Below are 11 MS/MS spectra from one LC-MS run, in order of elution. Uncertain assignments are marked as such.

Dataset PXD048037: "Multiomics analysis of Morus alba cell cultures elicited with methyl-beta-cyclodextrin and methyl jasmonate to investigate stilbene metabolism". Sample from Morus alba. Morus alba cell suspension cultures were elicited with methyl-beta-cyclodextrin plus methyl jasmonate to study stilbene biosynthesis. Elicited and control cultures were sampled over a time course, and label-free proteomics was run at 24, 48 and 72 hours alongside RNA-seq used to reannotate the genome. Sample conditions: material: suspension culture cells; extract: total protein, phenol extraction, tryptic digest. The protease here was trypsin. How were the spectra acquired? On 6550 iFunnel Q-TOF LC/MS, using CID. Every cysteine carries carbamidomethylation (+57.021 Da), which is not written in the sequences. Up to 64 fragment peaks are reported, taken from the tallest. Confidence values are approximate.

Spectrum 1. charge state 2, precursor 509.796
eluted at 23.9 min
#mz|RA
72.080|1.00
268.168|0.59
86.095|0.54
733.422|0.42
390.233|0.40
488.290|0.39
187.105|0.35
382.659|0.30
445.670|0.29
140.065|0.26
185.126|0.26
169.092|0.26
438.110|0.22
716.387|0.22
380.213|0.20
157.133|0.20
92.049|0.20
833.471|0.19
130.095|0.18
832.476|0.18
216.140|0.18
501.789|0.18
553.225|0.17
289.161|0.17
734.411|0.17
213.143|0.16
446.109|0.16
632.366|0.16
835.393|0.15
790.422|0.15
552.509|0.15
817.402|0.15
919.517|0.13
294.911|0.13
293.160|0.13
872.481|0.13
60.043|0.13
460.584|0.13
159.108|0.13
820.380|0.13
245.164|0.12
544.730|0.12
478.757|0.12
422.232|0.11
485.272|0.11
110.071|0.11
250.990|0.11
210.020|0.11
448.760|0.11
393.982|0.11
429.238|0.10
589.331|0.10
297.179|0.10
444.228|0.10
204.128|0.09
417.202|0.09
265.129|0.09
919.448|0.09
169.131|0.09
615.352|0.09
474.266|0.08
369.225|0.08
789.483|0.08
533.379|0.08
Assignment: VSVTAK[Carbamyl]SGVK
Match confidence: more likely than not, 80%
Other contenders: VSVTAKSGVK[Carbamyl] (less likely, 10%)
Protein match: UTP--glucose-1-phosphate uridylyltransferase (L484_007784, W9S3E1)
Identified fragments, assuming the first:
390.233 y4
632.366 y6
733.422 y7
832.476 y8
919.517 y9
187.105 b2
716.387 b7
872.481 b9
615.352 y6-NH3
268.168 b3-H2O
60.043 imm. S
72.080 imm. V

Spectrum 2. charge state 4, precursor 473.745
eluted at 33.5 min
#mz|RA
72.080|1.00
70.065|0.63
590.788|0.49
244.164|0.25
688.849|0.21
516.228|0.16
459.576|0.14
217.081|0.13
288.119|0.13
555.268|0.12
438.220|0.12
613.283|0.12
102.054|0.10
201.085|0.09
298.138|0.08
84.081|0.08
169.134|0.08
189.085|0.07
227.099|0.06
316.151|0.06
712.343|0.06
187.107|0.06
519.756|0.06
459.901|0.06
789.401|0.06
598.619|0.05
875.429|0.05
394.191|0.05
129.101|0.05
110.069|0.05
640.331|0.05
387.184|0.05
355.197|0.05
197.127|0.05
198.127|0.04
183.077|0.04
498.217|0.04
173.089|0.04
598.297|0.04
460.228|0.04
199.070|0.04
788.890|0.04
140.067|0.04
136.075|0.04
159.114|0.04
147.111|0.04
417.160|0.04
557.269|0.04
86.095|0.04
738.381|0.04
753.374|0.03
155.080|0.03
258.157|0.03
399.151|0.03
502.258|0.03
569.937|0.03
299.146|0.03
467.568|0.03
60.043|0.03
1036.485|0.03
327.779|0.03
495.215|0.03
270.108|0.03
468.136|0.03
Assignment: VSEAQ[Deamidated]PVAAYHHVEEPK
Match confidence: highly likely, 85%
Other contenders: VSEAQPVAAYHHVEEPK isolated at M+1 (less likely, 5%)
Theoretical neutral mass: 1890.9112 Da
Protein match: Dehydrin ERD10 (L484_011671, W9RF95)
Identified fragments, assuming the first:
147.111 y1
244.164 y2
502.258 y4
738.381 y6
875.429 y7
438.220 y7^2
519.756 y8^2
555.268 y9^2
590.788 y10^2
394.191 y10^3
640.331 y11^2
688.849 y12^2
459.576 y12^3
753.374 y13^2
788.890 y14^2
598.297 y16^3
187.107 b2
316.151 b3
387.184 b4
516.228 b5
613.283 b6
712.343 b7
129.101 y1-H2O
355.197 y3-H2O
298.138 b3-H2O
498.217 b5-H2O
159.114 a2
169.134 PV-CO internal
183.077 EA-H2O internal
189.085 SE-CO internal
197.127 PV internal
199.070 SE-H2O internal
201.085 EA internal
217.081 SE internal
270.108 SEA-H2O internal
288.119 SEA internal
417.160 SEAQ[Deamidated] internal
495.215 HVEE internal
60.043 imm. S
70.065 imm. P
72.080 imm. V
84.081 imm. K-NH3
102.054 imm. E
110.069 imm. H
136.075 imm. Y

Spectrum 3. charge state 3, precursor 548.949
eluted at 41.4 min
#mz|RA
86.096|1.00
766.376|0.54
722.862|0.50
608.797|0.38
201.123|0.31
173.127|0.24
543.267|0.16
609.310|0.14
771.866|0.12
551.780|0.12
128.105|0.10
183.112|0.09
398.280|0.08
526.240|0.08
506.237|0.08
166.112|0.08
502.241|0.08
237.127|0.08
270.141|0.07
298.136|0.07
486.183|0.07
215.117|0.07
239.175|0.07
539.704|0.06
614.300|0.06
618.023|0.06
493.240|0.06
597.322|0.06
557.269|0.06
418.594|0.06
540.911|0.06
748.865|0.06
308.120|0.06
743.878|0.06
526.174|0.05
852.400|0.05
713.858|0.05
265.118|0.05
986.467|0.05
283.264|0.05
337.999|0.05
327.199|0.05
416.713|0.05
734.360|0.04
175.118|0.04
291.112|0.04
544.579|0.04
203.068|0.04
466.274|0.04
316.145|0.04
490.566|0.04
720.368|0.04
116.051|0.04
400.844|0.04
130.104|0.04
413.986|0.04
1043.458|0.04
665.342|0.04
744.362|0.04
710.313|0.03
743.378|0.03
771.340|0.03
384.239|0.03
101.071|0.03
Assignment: LSS[Formyl]INVENVESNRR
Match confidence: highly likely, 90%
Other contenders: nothing close
Theoretical neutral mass: 1643.8227 Da
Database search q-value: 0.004
Identified fragments:
175.118 y1
166.112 y2^2
502.241 y8^2
551.780 y9^2
608.797 y10^2
665.342 y11^2
722.862 y12^2
766.376 y13^2
201.123 b2
316.145 b3
543.267 b5
743.378 y6-NH3
986.467 y8-NH3
493.240 y8-H2O^2
713.858 y12-H2O^2
183.112 b2-H2O
298.136 b3-H2O
526.240 b5-NH3
173.127 a2
327.199 INV internal
86.096 imm. L/I

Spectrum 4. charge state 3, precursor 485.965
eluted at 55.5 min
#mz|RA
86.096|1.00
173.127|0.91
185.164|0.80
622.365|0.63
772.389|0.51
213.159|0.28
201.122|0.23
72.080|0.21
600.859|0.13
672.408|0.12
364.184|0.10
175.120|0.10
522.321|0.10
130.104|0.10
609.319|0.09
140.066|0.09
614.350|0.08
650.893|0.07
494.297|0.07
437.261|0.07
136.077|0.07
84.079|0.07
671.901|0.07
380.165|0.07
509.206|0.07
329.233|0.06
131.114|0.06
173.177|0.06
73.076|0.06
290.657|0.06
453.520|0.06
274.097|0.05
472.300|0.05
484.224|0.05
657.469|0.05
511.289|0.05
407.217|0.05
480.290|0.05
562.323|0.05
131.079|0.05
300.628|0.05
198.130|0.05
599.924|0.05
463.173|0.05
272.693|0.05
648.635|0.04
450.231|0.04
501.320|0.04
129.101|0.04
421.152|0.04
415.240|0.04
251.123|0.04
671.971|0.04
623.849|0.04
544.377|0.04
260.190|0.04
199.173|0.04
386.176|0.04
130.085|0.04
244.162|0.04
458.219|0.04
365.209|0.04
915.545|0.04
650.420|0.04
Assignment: LVAEKEELLK[Carbamyl]LK
Match confidence: more likely than not, 80%
Other contenders: LVAEKEELLKLK[Carbamyl] (less likely, 10%)
Protein match: Mitochondrial pyruvate carrier (L484_012453, W9R8X9)
Identified fragments, assuming the first:
260.190 y2
544.377 y4
272.693 y4^2
657.469 y5
329.233 y5^2
915.545 y7
522.321 y8^2
622.365 y10^2
671.901 y11^2
213.159 b2
129.101 y1-H2O
130.085 y1-NH3
185.164 a2
480.290 precursor-NH3^3
458.219 AEKE internal
72.080 imm. V
84.079 imm. K-NH3
86.096 imm. L/I

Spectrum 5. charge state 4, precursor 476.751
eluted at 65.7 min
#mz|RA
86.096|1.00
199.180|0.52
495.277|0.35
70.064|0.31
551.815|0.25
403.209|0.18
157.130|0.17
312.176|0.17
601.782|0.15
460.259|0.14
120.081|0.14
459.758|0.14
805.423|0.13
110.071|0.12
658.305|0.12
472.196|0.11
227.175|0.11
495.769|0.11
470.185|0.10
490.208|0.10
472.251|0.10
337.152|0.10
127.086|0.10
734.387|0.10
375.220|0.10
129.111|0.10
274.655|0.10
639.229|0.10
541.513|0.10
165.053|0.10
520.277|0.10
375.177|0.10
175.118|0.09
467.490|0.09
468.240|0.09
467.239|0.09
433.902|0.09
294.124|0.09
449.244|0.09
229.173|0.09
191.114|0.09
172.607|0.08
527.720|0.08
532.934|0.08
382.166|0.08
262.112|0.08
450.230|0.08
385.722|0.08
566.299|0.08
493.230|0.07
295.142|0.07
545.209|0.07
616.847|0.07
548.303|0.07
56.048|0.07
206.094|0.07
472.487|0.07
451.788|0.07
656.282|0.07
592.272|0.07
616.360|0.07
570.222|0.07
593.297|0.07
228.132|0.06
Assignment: K[Carbamyl]GCTPSQLALAWVHHR
Match confidence: more likely than not, 75%
Other contenders: [Carbamyl]-KGCTPSQLALAWVHHR (less likely, 15%)
Protein match: NADP-dependent oxidoreductase domain-containing protein (L484_022319, W9QJ44)
Identified fragments, assuming the first:
175.118 y1
312.176 y2
449.244 y3
548.303 y4
274.655 y4^2
734.387 y5
805.423 y6
403.209 y6^2
459.758 y7^2
495.277 y8^2
551.815 y9^2
490.208 b4
472.196 b4-H2O
656.282 b6-H2O
472.251 precursor-H2O^4
472.487 precursor-NH3^4
70.064 imm. P
86.096 imm. L/I
110.071 imm. H
460.259 y7^2+i

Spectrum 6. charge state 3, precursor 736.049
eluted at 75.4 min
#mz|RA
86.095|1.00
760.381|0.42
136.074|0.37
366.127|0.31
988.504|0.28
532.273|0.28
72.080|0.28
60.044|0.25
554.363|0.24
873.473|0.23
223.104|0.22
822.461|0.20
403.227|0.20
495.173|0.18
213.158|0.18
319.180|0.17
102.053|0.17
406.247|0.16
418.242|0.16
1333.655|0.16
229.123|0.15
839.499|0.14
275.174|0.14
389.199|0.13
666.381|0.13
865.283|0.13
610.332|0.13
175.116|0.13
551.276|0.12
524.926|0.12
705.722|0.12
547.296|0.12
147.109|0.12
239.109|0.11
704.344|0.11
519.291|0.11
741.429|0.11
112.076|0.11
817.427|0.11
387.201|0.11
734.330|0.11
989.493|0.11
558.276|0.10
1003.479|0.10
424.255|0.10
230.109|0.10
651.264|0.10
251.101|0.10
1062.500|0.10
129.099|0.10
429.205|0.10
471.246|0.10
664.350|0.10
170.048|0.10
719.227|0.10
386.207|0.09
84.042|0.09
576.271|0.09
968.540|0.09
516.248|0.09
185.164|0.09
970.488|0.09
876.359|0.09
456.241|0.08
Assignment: VLGK[Carbamyl]LEGVESYDIDIEQQK
Match confidence: highly likely, 85%
Other contenders: nothing close
Theoretical neutral mass: 2205.1165 Da
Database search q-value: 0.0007
Protein match: Copper transport protein ATOX1 (L484_018316, W9QGD7)
Identified fragments:
275.174 y2
403.227 y3
532.273 y4
760.381 y6
873.473 y7
988.504 y8
576.271 y9^2
213.158 b2
554.363 b5
839.499 b8
968.540 b9
1333.655 b12
386.207 y3-NH3
970.488 y8-H2O
424.255 b4-NH3
666.381 b6-NH3
822.461 b8-NH3
519.291 b10-H2O^2
185.164 a2
251.101 SY internal
366.127 SYD internal
471.246 IDIE internal
495.173 ESYD internal
60.044 imm. S
72.080 imm. V
86.095 imm. L/I
102.053 imm. E
136.074 imm. Y

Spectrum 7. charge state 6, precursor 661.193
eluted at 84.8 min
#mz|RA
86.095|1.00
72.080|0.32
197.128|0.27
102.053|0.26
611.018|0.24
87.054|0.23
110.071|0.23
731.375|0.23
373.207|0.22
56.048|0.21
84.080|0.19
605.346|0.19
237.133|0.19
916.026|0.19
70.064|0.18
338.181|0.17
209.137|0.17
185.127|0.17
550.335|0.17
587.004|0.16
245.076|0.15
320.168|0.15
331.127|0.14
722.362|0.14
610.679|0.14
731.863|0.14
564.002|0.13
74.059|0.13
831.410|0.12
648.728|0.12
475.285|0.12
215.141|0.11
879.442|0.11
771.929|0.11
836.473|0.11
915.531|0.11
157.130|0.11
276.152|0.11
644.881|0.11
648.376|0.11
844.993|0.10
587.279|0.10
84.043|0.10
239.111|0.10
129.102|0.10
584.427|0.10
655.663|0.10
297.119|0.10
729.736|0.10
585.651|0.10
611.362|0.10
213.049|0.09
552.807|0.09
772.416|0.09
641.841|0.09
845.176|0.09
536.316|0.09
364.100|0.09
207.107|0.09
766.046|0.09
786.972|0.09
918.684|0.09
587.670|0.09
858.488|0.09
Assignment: VHTVLISTQHDETVTNDEIAADLK[Carbamyl]EHVIKPVIPEK
Match confidence: less likely, 35%
Other contenders: nothing close
Identified fragments:
74.059 y1^2
276.152 y2
373.207 y3
644.881 y11^2
786.972 y13^2
587.004 y15^3
915.531 y16^2
610.679 y16^3
648.376 y17^3
729.736 y19^3
237.133 b2
338.181 b3
550.335 b5
731.375 b13^2
831.410 b15^2
129.102 y1-H2O
320.168 b3-H2O
722.362 b13-H2O^2
879.442 b16-H2O^2
209.137 a2
185.127 IA internal
197.128 PV internal
239.111 HT internal
245.076 DE internal
70.064 imm. P
72.080 imm. V
84.043 imm. E-H2O
84.080 imm. K-NH3
86.095 imm. L/I
87.054 imm. N
102.053 imm. E
110.071 imm. H
611.018 y16^3+i
916.026 y16^2+i

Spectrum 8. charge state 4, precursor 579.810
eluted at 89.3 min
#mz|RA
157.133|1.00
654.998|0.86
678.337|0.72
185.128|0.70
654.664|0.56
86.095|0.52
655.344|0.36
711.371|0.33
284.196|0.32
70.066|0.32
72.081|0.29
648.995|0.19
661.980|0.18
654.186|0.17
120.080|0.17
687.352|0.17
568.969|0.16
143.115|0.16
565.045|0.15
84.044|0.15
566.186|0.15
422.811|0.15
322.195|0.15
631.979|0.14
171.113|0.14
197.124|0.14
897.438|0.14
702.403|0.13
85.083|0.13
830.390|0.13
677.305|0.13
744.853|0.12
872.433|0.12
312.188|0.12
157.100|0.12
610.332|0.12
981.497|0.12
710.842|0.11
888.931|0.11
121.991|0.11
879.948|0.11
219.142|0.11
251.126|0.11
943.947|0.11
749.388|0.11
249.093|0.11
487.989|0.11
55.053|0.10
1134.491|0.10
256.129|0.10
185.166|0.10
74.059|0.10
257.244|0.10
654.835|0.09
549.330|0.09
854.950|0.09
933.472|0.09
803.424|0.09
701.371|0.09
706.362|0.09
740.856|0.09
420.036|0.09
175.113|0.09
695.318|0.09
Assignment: not identified

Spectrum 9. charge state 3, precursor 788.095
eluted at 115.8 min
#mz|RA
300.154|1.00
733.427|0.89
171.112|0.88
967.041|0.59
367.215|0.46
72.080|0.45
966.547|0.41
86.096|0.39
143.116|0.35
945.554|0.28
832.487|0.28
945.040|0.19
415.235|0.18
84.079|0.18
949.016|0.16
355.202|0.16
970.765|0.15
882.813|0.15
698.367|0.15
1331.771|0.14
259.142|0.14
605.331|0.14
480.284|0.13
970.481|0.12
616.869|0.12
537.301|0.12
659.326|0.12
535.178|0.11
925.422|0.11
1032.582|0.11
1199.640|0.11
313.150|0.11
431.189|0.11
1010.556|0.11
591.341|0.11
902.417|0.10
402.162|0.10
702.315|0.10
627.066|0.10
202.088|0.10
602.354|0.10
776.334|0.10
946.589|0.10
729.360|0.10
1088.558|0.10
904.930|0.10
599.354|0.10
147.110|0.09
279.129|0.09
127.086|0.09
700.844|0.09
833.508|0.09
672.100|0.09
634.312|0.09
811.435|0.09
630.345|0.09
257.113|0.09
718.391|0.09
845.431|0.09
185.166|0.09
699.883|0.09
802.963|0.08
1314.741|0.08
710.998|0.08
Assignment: AVEMPGLFWGASK[Carbamyl]LVPVGYGIK
Match confidence: more likely than not, 80%
Other contenders: nothing close
Identified fragments:
147.110 y1
480.284 y4
537.301 y5
733.427 y7
367.215 y7^2
832.487 y8
602.354 y11^2
1331.771 y13
966.547 y18^2
171.112 b2
300.154 b3
431.189 b4
698.367 b7
845.431 b8
1314.741 y13-NH3
700.844 b13-NH3^2
143.116 a2
259.142 SK[Carbamyl] internal
415.235 PGLF internal
72.080 imm. V
86.096 imm. L/I
967.041 y18^2+i

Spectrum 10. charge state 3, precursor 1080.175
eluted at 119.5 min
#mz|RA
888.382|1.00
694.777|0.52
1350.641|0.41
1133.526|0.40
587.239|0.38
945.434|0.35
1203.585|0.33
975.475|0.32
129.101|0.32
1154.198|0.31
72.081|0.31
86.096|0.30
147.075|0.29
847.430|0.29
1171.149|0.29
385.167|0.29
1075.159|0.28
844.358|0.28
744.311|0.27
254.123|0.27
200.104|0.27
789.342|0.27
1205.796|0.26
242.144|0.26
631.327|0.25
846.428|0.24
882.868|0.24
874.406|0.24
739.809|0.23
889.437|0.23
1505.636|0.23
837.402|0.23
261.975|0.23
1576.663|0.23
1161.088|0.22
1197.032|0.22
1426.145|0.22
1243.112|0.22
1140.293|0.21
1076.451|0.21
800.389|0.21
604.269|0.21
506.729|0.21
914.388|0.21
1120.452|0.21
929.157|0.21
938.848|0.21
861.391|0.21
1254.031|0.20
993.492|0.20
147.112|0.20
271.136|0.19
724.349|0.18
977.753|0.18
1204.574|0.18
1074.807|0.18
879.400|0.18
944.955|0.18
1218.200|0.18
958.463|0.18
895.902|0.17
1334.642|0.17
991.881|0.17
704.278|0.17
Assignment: [Formyl]-DKDAEPTEFEESVAQAIFDLENTNQELK
Match confidence: about even, 40%
Other contenders: nothing close
Identified fragments:
147.112 y1
846.428 y7
975.475 y8
1203.585 y10
1350.641 y11
587.239 b5
914.388 b8
1505.636 b13
1576.663 b14
888.382 b16^2
1197.032 b21^2
129.101 y1-H2O
958.463 y8-NH3
694.777 b12-H2O^2
744.311 b13-H2O^2
844.358 b15-NH3^2
72.081 imm. V
86.096 imm. L/I

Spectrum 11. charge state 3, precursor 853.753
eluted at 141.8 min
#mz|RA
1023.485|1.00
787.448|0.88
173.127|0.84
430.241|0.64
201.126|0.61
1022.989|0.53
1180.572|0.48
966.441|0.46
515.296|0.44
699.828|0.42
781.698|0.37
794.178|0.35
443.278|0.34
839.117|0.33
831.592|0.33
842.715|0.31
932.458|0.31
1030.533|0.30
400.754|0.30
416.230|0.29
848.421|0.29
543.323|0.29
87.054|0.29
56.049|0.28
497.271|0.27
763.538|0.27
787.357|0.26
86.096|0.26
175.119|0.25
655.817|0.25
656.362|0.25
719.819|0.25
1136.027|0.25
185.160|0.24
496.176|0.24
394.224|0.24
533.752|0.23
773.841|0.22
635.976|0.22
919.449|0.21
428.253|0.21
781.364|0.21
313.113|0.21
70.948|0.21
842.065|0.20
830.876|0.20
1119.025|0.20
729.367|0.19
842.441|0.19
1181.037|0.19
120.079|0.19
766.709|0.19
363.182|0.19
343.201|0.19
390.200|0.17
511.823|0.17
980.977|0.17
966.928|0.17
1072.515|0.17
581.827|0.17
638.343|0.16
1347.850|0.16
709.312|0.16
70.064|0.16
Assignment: SLSQVLNLMDQFMENPFLSAPR plus a sodium ion in place of a proton (+21.982 Da), site not determined
Match confidence: about even, 40%
Other contenders: nothing close
Identified fragments:
175.119 y1
430.241 y4
543.323 y5
787.448 y7
394.224 y7^2
1030.533 y9
787.357 y13^2
966.441 y16^2
1022.989 y17^2
1072.515 y18^2
201.126 b2
497.271 b5-H2O
173.127 a2
428.253 LSQV internal
70.064 imm. P
86.096 imm. L/I
87.054 imm. N
120.079 imm. F
1023.485 y17^2+i